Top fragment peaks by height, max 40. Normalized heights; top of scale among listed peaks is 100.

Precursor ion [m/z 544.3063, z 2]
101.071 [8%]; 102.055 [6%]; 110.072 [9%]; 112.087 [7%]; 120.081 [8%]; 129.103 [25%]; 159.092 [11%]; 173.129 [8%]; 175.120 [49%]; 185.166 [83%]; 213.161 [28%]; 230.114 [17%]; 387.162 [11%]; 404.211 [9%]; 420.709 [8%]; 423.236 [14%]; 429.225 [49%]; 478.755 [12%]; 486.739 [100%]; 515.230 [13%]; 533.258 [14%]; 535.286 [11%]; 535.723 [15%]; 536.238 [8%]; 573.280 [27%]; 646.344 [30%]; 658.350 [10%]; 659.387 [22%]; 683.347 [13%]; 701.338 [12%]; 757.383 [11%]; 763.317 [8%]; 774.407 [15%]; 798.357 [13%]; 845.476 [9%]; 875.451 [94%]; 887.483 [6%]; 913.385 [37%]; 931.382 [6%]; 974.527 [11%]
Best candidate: LVTQLEEQK (99%)
Mass error: +5.5 ppm
Matched intensity: 49%
Specificity: one end was not made by the enzyme
Order not shown by the fragments: E7-K9
Ion assignments:
101.071 [8%] immonium Q; 102.055 [6%] immonium E; 110.072 [9%] ?; 112.087 [7%] ?; 120.081 [8%] ?; 129.103 [25%] y_1-H2O; 159.092 [11%] ?; 173.129 [8%] ?; 175.120 [49%] ?; 185.166 [83%] a_2; 213.161 [28%] b_2; 230.114 [17%] internal TQ; 387.162 [11%] ?; 404.211 [9%] y_3; 420.709 [8%] ?; 423.236 [14%] ?; 429.225 [49%] y_7-H2O++; 478.755 [12%] y_8-H2O++; 486.739 [100%] ?; 515.230 [13%] ?; 533.258 [14%] y_4; 535.286 [11%] ?; 535.723 [15%] ?; 536.238 [8%] ?; 573.280 [27%] ?; 646.344 [30%] y_5; 658.350 [10%] ?; 659.387 [22%] ?; 683.347 [13%] ?; 701.338 [12%] ?; 757.383 [11%] y_6-NH3; 763.317 [8%] ?; 774.407 [15%] y_6; 798.357 [13%] ?; 845.476 [9%] ?; 875.451 [94%] y_7; 887.483 [6%] ?; 913.385 [37%] ?; 931.382 [6%] ?; 974.527 [11%] y_8

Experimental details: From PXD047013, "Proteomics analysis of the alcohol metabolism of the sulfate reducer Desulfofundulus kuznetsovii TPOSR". Origin (species): Desulfofundulus sp. TPOSR. Sample details: strain: TPOSR (DSM 110707); genome: GCF_011393055.1; material: cells; treatment: methanol (20 mM) as electron donor; time: mid-exponential phase. Protein cleavage by trypsin. The mass spectrometer used was Orbitrap Exploris 480, with HCD as the fragmentation method.